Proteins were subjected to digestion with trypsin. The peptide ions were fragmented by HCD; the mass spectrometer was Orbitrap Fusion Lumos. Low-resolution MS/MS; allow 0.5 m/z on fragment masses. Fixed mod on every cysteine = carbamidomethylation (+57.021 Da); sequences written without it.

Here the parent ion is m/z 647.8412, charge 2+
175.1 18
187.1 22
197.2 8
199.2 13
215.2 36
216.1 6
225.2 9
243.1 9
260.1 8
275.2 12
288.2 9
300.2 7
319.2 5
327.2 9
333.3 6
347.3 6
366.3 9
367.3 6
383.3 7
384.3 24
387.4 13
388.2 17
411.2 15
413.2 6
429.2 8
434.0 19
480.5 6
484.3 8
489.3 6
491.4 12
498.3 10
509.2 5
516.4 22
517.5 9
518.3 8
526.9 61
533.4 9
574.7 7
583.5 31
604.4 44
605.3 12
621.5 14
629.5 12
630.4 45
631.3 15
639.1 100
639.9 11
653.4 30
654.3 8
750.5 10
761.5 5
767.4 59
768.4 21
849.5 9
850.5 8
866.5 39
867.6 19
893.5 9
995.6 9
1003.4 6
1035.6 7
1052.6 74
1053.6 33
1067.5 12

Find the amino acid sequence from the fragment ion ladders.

For precursor m/z 647.8412 and charge 2+: neutral mass 1293.668 Da.

y ladder (C-terminus first), start = water + proton (19.018):
y1 175.1: +156.1 = R
y2 288.2: +113.1 = L/I
y3 387.4: +99.2 = V
y4 516.4: +129.0 = E
y5 653.4: +137.0 = H
y6 767.4: +114.0 = N
y7 866.5: +99.1 = V
y8 995.6: +129.1 = E
y9 1052.6: +57.0 = G
What remains between the final y ion and the whole peptide (MH+)? 242.1 = maybe E + L/I, or K/Q + N; order not shown

The b-ion series, read from the N-terminus, with a start of 1.007 (one proton):
b2 243.1: +242.1 = maybe E + L/I, or K/Q + N; order not shown
b3 300.2: +57.1 = G
b4 429.2: +129.0 = E

From these steps alone: <gap 242.1>GEVNHEVLR. L = Leu or Ile.

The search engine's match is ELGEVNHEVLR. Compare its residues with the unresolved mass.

242.1: EL, 242.127 by calculation
The whole peptide comes to 1293.668 Da, against 1293.668 measured.

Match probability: 99%
Assigned peaks: 175.1 = y1 | 215.2 = a2 | 225.2 = b2-H2O | 243.1 = b2 | 288.2 = y2 | 300.2 = b3 | 327.2 = y5++ | 384.3 = y6++ | 387.4 = y3 | 411.2 = b4-H2O | 429.2 = b4 | 434.0 = y7++ | 489.3 = y8-H2O++ | 498.3 = y4-H2O or y8++ | 516.4 = y4 | 517.5 = y4 iso1 | 526.9 = y9++ | 583.5 = y10++ | 639.1 = parent-H2O++ | 653.4 = y5 | 654.3 = y5 iso1 | 750.5 = y6-NH3 | 761.5 = b7-H2O | 767.4 = y6 | 768.4 = y6 iso1 | 849.5 = y7-NH3 | 866.5 = y7 | 867.6 = y7 iso1 | 995.6 = y8 | 1035.6 = y9-NH3 | 1052.6 = y9 | 1053.6 = y9 iso1